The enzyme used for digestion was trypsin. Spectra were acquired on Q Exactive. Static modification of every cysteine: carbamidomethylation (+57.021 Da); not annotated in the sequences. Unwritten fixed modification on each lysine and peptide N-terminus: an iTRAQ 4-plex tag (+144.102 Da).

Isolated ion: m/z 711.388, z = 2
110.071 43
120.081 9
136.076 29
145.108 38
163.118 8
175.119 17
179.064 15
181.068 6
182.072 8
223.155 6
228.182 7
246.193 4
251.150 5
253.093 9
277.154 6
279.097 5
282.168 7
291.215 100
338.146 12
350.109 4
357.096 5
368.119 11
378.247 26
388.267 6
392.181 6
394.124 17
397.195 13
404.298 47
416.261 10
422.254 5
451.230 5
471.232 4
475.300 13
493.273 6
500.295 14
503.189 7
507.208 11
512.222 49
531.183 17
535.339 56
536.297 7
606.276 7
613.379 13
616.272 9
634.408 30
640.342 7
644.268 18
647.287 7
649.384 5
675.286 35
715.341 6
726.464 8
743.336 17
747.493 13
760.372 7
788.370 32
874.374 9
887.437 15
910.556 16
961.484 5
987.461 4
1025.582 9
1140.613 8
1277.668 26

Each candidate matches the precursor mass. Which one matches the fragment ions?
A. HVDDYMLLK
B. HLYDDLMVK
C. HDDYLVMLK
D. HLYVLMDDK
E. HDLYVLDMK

C fits best. Ion types: b and y; matched: 4 for A, 6 for B, 15 for C, 3 for D and 6 for E.

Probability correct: 99%
Matched peaks:
- imm(H), 110.071
- imm(Y), 136.076
- intact tag, 145.108
- internal-YL, 277.154
- internal-DY, 279.097
- b1, 282.168
- y1, 291.215
- b4^2, 338.146
- internal-DYL, 392.181
- internal-DDY, 394.124
- b2, 397.195
- y2, 404.298
- internal-DDYL, 507.208
- b3, 512.222
- y3, 535.339
- y4, 634.408
- a4, 647.287
- b4, 675.286
- y5, 747.493
- a5, 760.372
- b5, 788.370
- b6, 887.437
- y6, 910.556
- y7, 1025.582
- y8, 1140.613